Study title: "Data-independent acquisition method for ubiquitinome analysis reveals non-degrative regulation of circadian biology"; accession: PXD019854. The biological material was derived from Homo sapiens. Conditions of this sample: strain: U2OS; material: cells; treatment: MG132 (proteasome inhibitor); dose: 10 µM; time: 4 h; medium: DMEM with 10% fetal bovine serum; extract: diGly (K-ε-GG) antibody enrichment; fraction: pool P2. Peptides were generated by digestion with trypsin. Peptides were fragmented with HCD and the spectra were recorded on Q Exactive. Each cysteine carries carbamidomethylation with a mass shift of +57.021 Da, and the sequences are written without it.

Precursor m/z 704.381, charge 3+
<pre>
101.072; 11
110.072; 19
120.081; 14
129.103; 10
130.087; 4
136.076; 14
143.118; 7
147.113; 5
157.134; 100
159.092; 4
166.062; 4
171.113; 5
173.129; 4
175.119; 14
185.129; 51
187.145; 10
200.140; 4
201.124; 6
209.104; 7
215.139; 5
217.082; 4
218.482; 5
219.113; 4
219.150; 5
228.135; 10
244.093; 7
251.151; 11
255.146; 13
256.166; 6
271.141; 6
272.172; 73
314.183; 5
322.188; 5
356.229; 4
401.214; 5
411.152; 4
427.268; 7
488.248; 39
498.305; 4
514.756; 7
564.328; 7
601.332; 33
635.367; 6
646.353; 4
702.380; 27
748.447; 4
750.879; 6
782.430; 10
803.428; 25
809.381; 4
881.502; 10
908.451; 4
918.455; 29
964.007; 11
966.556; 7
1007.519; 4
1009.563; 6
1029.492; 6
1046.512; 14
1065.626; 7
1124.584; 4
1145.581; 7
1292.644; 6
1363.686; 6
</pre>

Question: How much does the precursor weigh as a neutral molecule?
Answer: M = (m/z − 1.00728) × 3 = 2110.121 Da.

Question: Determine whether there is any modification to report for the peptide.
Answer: Yes. The peptide carries the following: a diglycine remnant of ubiquitin on K4.

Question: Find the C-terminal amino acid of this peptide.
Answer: That is arginine (R).

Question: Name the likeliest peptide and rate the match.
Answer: ALAK(+114.04)IHAFVQDTTLSEPR
Chance of being right: 99%

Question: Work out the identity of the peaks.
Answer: 101.072 (Q immonium); 110.072 (H immonium); 120.081 (F immonium); 157.134 (a2); 173.129 (internal LS-CO); 175.119 (y1); 185.129 (b2); 187.145 (internal TL-CO); 200.140 (internal VQ-CO); 201.124 (internal LS); 209.104 (internal HA); 215.139 (internal TL); 217.082 (internal DT); 219.113 (internal AF); 228.135 (internal VQ); 244.093 (internal QD); 251.151 (internal IH); 255.146 (y2-NH3); 256.166 (b3); 272.172 (y2); 314.183 (internal AK(+114.04)); 322.188 (internal IHA); 356.229 (internal K(+114.04)I); 401.214 (y3); 427.268 (internal LAK(+114.04)); 488.248 (y4); 498.305 (b4); 514.756 (y9-H2O++); 564.328 (internal AK(+114.04)IH); 601.332 (y5); 702.380 (y6); 748.447 (b6); 750.879 (y13++); 803.428 (y7); 918.455 (y8); 964.007 (y16++); 966.556 (b8); 1029.492 (y9-NH3); 1046.512 (y9); 1065.626 (b9); 1145.581 (y10); 1292.644 (y11); 1363.686 (y12)

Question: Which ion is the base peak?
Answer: The peak at m/z 157.134 comes from a2, that is, the first 2 residues (AL), charge 1+, minus CO.

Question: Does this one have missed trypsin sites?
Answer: Zero.

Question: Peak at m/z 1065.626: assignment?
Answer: You are looking at b9 at m/z 1065.626, which corresponds to the first 9 residues (ALAKIHAFV), charge 1+.

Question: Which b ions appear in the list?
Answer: b2, b3, b4, b6, b8 and b9.